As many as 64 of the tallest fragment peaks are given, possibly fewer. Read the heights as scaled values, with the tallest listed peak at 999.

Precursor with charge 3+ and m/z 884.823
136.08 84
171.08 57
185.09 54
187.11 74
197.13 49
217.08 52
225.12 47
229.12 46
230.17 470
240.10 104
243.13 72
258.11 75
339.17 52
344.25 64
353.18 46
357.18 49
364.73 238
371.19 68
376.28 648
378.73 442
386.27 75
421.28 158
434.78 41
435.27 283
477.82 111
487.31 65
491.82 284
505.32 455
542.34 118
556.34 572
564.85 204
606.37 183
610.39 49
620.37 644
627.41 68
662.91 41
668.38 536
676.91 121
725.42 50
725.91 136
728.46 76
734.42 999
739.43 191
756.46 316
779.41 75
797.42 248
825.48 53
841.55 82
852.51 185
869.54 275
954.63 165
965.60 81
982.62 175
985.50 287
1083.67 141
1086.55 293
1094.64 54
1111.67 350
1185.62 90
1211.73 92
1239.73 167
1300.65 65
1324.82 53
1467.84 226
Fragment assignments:
| m/z | ion |
|---|---|
| 734.42 | b10²⁺ |
| 376.28 | y1 |
| 620.37 | b8²⁺ |
| 556.34 | b7²⁺ |
| 668.38 | y3 |
| 230.17 | tag ion |
| 505.32 | y2 |
| 378.73 | b4²⁺ |
| 1111.67 | b7 |
| 756.46 | b4 |
| 1086.55 | y7 |
| 985.50 | y6 |
| 491.82 | b6²⁺ |
| 435.27 | b5²⁺ |
| 869.54 | b5 |
| 797.42 | y4 |
| 1467.84 | b10 |
| 739.43 | b4-NH3 |
| 852.51 | b5-NH3 |
| 982.62 | b6 |
| 1239.73 | b8 |
| 954.63 | a6 |
| 1083.67 | a7 |
| 725.91 | b10-NH3²⁺ |
| 676.91 | b9²⁺ |
| 240.10 | internal QE-H2O |
| 1211.73 | a8 |
| 1185.62 | y8 |
| 136.08 | Imm-Y |
| 841.55 | a5 |
| 965.60 | b6-NH3 |
| 728.46 | a4 |
| 258.11 | internal QE |
| 386.27 | b1 |
| 779.41 | y4-H2O |
| 243.13 | internal EI |
| 371.19 | internal IQE |
| 627.41 | b3 |
| 487.31 | y2-H2O |
| 1300.65 | y9 |
| 1094.64 | b7-NH3 |
| 825.48 | b12-H2O²⁺ |
| 217.08 | internal SE |
| 725.42 | b10-H2O²⁺ |
| 610.39 | b3-NH3 |
| 357.18 | internal QLD |
| 225.12 | internal EI-H2O |
| 353.18 | internal IQE-H2O |
| 229.12 | internal LD |
First choice: [+229.1629]-RIQEIIEQLDVTTSEYEK[+229.1629]
P(correct): 99%
Modifications: a TMT 6/10/11-plex tag on the N-terminus and a TMT 6/10/11-plex tag on K18 | Molecular formula: C111[13C]8H196N26[15N]2O39 | Matched intensity: 87% | Backbone bonds with an ion: 15 of 17 | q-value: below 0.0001 | Protein match: 60 kDa heat shock protein, mitochondrial (HSPD1, P10809) | Protein positions: 370-387 | Residues whose order the peaks leave open: I2-Q3, T13-S14

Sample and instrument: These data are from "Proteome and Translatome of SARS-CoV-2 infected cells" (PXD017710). This sample is of Homo sapiens origin. Conditions of this sample: run type: fraction series; material: cells; fraction: 4. Protease for the digest: trypsin. Fragmentation was carried out by HCD, with Q Exactive HF as the instrument.